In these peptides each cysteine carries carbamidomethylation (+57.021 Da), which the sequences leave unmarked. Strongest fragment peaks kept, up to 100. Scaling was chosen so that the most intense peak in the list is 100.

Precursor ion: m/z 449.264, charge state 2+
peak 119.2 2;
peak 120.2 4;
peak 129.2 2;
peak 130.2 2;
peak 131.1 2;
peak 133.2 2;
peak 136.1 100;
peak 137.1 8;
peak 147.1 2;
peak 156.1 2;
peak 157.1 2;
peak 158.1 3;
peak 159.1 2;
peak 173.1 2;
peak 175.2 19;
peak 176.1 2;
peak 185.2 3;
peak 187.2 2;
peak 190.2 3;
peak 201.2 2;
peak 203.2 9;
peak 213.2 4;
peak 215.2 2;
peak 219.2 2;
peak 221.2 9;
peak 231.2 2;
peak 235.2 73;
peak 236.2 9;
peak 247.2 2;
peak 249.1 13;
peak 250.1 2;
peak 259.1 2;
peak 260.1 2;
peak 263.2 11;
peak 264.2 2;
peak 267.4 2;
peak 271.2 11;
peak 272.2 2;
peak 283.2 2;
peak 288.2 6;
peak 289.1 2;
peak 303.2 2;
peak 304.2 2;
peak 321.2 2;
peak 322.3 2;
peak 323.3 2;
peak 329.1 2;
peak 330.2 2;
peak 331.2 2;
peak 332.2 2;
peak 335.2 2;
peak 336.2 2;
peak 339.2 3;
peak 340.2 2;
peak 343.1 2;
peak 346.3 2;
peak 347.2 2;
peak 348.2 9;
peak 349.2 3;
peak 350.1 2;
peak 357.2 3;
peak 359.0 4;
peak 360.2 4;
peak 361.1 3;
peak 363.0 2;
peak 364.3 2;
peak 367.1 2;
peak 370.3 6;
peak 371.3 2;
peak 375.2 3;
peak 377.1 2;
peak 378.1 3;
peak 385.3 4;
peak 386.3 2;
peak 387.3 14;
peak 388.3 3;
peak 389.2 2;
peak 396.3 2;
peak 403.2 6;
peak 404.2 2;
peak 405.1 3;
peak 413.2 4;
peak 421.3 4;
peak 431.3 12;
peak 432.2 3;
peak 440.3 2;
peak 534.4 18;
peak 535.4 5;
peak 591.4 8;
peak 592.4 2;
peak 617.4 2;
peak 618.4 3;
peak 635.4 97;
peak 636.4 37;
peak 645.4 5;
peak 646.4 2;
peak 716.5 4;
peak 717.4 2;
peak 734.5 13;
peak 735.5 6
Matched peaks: 175.2 is y1, 288.2 is y2, 387.3 is y3, 534.4 is y4, 635.4 is y5, 734.5 is y6, 263.2 is b2, 364.3 is b3, 158.1 is y1-NH3, 271.2 is y2-NH3, 370.3 is y3-NH3, 617.4 is y5-H2O, 618.4 is y5-NH3, 716.5 is y6-H2O, 346.3 is b3-H2O, 235.2 is a2, 120.2 is imm F, 371.3 is y3-NH3 isotope, 388.3 is y3 isotope, 535.4 is y4 isotope, 636.4 is y5 isotope, 735.5 is y6 isotope
Peptide call: YVTFVLR (very strong, 99%)
Mods: none
Bond coverage: 6 of 6
From protein: Paraflagellar rod protein (Tb03.5L5.480, Q580U4)
Protein positions: 140-146
Species: Trypanosoma brucei
Neutral mass: 896.513 Da
Stretches of unproven order: none

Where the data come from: The sample comes from Trypanosoma brucei. Sample details: strain: procyclic form 29-13; material: mitochondrial extract; extract: streptavidin pulldown of biotinylated proteins; genotype: parental (no TurboID). Peptides were generated by digestion with trypsin. Fragmentation: HCD; instrument: Orbitrap Fusion Lumos. MS2 resolution: low (0.5 m/z tolerance).